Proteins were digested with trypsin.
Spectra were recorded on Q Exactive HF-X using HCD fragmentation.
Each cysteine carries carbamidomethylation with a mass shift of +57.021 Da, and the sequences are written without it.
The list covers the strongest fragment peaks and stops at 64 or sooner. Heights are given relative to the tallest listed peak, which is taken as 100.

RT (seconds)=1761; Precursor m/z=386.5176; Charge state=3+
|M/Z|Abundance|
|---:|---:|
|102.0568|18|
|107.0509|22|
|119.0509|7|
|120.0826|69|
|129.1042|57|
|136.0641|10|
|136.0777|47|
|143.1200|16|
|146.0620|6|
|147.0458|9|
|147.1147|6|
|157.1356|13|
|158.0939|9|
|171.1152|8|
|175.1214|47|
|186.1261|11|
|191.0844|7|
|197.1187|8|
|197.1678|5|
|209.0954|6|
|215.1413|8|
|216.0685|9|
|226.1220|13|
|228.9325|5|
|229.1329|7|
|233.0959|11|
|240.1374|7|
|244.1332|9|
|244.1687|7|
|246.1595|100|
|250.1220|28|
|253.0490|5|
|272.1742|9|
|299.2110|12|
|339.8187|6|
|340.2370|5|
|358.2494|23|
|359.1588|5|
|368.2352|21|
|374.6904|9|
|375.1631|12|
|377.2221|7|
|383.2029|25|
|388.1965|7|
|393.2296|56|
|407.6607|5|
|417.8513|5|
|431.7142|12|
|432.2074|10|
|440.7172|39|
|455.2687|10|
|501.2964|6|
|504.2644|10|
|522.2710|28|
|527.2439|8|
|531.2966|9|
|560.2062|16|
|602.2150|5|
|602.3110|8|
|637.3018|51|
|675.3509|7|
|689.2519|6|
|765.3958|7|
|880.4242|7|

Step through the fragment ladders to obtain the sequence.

Converting the precursor at m/z 386.5176 (3+) to neutral mass gives 1156.531 Da.

The y series goes from the C-terminus, and its starting value is water plus a proton (19.018):
y1 175.1214: +156.1036 = R
y2 246.1595: +71.0381 = A
y3 393.2296: +147.0701 = F
y4 522.2710: +129.0414 = E
y5 637.3018: +115.0308 = D
y6 765.3958: +128.0940 = K
y7 880.4242: +115.0284 = D
End of the y ladder to MH+: 277.11 = a gap, perhaps N + Y

These singly charged ions give only part of the sequence: {277.11}DKDEFAR.

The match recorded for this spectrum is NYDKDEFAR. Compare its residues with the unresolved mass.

NY weighs 277.106, for the gap of 277.11.
Calculated mass 1156.515 Da; observed 1156.531 Da.

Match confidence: very high, 99%
Assigned peaks:
246.1595	y2
120.0826	immonium F
393.2296	y3
637.3018	y5
175.1214	y1
136.0777	immonium Y
440.7172	y7²⁺
522.2710	y4
250.1220	a2
383.2029	y6²⁺
102.0568	immonium E
431.7142	y7-H2O²⁺
432.2074	y7-NH3²⁺
504.2644	y4-H2O
374.6904	y6-NH3²⁺
244.1332	DK internal
158.0939	y1-NH3
197.1187	y3²⁺
765.3958	y6
880.4242	y7
229.1329	y2-NH3
359.1588	DKD internal